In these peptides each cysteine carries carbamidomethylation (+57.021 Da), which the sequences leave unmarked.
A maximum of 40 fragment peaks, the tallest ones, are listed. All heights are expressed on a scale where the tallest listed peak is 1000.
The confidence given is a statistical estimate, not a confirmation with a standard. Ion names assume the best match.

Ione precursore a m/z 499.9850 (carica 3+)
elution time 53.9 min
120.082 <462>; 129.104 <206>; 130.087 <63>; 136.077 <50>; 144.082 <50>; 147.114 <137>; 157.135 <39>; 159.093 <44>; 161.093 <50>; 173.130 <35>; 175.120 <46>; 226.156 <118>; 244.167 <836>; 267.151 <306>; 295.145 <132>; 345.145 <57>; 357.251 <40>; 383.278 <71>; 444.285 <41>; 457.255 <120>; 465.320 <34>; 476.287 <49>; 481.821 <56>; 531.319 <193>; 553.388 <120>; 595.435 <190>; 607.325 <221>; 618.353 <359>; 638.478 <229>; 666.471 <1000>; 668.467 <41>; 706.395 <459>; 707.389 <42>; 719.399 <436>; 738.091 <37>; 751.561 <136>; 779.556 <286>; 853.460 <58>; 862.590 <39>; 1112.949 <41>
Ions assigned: 147.114 y1 +K, 244.167 y2 +P, 357.251 y3 +I, 444.285 y4 +S, 531.319 y5 +S, 618.353 y6 +S, 719.399 y7 +T, 383.278 b3 +LLR, 595.435 b5 +VL, 666.471 b6 +A, 779.556 b7 +I, 129.104 y1-H2O, 130.087 y1-NH3, 226.156 y2-H2O, 465.320 b4-NH3, 862.590 b8-H2O, 638.478 a6, 751.561 a7
Likeliest peptide: LLRVLAITSSSIPK
Estimated probability: 99%
Monoisotopic mass: 1496.9290 Da
Precursor mass error: +2.8 ppm
Backbone bonds with an ion: 10 of 13
From protein: CMP-N-acetylneuraminate-beta-galactosamide-alpha-2,3-sialyltransferase 4 (ST3GAL4, Q11206)
Organism: Homo sapiens

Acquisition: Sampled organism(s): Homo sapiens. Fragmentation mode: HCD.